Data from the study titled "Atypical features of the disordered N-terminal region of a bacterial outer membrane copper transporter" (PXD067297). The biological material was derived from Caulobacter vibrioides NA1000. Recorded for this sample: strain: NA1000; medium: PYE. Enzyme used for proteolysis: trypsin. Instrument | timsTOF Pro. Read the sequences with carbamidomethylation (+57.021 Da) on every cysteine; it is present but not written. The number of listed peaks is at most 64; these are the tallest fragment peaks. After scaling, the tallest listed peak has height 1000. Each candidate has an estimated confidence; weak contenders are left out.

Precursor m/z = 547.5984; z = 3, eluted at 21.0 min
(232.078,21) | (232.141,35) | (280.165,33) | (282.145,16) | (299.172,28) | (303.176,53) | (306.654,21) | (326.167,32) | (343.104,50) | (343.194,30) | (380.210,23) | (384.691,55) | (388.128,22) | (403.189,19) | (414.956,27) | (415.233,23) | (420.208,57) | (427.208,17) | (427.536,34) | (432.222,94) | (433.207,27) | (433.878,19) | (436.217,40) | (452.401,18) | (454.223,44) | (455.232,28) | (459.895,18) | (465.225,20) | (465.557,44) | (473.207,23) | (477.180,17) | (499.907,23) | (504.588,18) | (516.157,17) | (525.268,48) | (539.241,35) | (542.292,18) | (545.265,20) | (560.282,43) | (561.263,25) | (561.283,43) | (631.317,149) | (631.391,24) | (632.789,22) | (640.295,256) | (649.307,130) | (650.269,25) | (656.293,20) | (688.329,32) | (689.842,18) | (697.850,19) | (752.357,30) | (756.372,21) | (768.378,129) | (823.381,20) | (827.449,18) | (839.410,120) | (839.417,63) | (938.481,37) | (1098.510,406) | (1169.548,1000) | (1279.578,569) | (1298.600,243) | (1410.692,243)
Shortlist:
- ETLQACVAHAQEAGR, 0.99
PTMs: only the fixed ones | Formula: C66H109N23O24S | Share of listed intensity explained: 55% | Backbone bonds with an ion: 13 of 14 | Source protein: PTS system, IIA component (CCNA_00240, A0A0H3C6B5) | Organism: Caulobacter vibrioides | Observed mass: 1639.773 Da | Residues whose order the peaks leave open: G14-R15
Assigned peaks:
y2	232.14
y3	303.18
b3-H2O	326.17
y7++	384.69
y8++	420.21
y4	432.22
y12+++	433.21
y14+++	504.59
b5-H2O	525.27
y5	560.28
y6	631.32
y12++	649.31
y14++	756.37
y7	768.38
y8	839.41
y9	938.48
y10	1098.51
y11	1169.55
y13	1410.69